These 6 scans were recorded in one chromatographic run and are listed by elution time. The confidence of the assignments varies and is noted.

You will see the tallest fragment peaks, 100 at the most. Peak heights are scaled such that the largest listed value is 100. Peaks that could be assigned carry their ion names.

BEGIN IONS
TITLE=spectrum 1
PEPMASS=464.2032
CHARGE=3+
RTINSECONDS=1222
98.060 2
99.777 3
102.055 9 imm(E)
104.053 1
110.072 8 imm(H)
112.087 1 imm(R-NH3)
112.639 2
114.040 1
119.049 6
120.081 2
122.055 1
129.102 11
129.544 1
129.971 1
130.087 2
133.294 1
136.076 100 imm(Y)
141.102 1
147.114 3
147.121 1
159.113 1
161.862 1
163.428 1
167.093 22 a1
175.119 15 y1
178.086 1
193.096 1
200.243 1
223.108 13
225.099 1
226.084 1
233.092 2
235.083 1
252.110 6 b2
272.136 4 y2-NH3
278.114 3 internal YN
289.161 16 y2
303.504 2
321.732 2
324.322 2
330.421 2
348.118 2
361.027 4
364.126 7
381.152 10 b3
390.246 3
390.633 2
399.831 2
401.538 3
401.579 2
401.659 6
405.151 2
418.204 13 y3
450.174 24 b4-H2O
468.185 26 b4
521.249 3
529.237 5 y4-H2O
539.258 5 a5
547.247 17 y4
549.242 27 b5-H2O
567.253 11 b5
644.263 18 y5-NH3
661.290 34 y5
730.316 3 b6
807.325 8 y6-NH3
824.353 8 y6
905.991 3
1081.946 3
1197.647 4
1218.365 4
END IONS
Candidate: [Carbamidomethyl]-HGESVYNEENR
Estimated probability: 70%
Neutral mass: 1389.588 Da

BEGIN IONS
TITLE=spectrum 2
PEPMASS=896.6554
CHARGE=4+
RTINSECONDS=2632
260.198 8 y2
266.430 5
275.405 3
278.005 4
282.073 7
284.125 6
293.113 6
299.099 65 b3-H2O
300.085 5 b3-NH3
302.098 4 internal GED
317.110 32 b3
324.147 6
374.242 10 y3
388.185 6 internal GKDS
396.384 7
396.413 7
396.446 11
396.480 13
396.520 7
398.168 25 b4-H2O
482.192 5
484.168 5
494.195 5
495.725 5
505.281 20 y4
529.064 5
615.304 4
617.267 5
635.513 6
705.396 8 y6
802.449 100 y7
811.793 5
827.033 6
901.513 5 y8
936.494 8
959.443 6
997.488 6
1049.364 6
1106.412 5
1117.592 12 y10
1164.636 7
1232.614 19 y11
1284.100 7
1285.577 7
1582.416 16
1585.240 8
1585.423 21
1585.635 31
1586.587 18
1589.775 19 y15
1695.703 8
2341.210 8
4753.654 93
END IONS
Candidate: NDSVEGEDATTEESKESSVN[Deamidated]GGKDSEVPTVMNLK
Estimated probability: 90%
Bonds covered: 10 of 33
Protein's organism: Schistosoma mansoni
Neutral mass: 3582.592 Da

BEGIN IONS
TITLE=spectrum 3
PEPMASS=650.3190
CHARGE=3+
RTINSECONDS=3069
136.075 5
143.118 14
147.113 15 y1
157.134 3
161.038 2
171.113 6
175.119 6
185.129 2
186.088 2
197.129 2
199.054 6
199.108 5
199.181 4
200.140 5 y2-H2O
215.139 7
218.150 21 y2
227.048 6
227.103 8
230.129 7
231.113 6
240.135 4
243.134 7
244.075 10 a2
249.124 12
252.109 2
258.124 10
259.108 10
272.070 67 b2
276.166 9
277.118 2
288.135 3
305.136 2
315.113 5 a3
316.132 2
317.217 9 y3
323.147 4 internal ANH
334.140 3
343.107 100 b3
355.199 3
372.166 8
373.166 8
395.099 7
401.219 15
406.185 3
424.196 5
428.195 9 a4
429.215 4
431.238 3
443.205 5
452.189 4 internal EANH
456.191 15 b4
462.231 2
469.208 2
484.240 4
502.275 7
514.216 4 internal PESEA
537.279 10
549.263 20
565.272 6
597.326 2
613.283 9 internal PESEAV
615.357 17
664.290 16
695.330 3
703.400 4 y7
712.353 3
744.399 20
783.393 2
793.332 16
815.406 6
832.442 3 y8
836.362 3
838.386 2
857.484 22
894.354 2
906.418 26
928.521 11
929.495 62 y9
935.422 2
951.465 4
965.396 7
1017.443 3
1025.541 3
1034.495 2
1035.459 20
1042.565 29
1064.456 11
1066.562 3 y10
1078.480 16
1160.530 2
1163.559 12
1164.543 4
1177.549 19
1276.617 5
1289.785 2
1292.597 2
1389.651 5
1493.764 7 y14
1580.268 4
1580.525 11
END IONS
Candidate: C[Carbamidomethyl]Q[Ammonia-loss]ALLEANHPESEAVVAK
Estimated probability: 75%
Neutral mass: 1947.935 Da

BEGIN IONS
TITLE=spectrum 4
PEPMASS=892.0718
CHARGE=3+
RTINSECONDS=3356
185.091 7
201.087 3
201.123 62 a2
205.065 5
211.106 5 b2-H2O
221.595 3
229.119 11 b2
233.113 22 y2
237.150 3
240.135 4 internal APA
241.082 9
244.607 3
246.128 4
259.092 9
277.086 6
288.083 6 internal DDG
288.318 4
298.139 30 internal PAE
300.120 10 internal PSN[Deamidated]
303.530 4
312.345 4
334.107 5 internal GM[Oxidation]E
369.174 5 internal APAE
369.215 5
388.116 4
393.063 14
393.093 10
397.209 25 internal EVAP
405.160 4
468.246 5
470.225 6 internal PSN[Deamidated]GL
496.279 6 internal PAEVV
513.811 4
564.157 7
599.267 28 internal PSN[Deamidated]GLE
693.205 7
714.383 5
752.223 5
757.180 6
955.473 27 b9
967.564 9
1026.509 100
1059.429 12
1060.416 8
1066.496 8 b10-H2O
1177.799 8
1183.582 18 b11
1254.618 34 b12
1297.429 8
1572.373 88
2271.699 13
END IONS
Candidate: EVPSN[Deamidated]GLEKEVAPAEVVDDGM[Oxidation]EEVD
Estimated probability: 45%
Alternatives: EVPSN[Deamidated]GLEKEVAP[Oxidation]AEVVDDGMEEVD (prob. 10%)
Neutral mass: 2673.194 Da

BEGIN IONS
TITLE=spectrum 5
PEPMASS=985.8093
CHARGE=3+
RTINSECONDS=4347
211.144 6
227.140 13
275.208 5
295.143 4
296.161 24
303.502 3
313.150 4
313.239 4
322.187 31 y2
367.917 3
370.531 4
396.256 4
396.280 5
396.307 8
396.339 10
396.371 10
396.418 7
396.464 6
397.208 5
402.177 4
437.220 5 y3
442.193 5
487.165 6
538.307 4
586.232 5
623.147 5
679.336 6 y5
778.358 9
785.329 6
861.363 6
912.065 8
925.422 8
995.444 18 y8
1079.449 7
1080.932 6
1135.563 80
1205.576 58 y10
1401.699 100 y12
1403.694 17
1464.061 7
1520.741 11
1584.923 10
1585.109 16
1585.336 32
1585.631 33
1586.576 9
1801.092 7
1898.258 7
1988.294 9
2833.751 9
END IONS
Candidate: TVATSTFNLM[Oxidation]N[Deamidated]GNSVPVPLSNDLEDFR
Estimated probability: 35%
Alternatives: TVATSTFN[Deamidated]LM[Oxidation]NGNSVPVPLSNDLEDFR (prob. 10%); TVATSTFNLM[Oxidation]NGN[Deamidated]SVPVPLSNDLEDFR (prob. 10%); TVATSTFNLM[Oxidation]NGNSVPVPLSNDLEDFR as its M+1 isotope (prob. 5%)
Neutral mass: 2954.406 Da

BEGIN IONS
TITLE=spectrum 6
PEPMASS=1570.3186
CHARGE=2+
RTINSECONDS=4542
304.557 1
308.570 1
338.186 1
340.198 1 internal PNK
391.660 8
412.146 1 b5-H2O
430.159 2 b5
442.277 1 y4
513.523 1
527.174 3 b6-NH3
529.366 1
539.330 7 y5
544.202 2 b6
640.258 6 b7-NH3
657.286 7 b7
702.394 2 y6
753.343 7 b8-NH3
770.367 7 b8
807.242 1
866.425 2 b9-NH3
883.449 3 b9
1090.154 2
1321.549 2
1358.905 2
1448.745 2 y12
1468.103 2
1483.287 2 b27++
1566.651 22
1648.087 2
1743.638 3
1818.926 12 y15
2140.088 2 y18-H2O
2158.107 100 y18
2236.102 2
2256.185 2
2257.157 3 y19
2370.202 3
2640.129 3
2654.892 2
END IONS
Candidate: N[Deamidated]GDAANILLVPNKPLC[Carbamidomethyl]LETFQQYPPLGR
Estimated probability: 65%
Neutral mass: 3138.623 Da

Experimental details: Source species: Schistosoma mansoni. The study maps the proteins of the esophagus and gut of adult Schistosoma mansoni to find vaccine candidates targeted by protective immunity. Dissected esophageal fragments and male heads were compared by shotgun proteomics with the posterior third of the male body, used as a reference proteome for relative quantification. Recorded for this sample: material: esophageal fragment; time: adult, 45 days after mouse infection. The protein sample was treated with trypsin for digestion.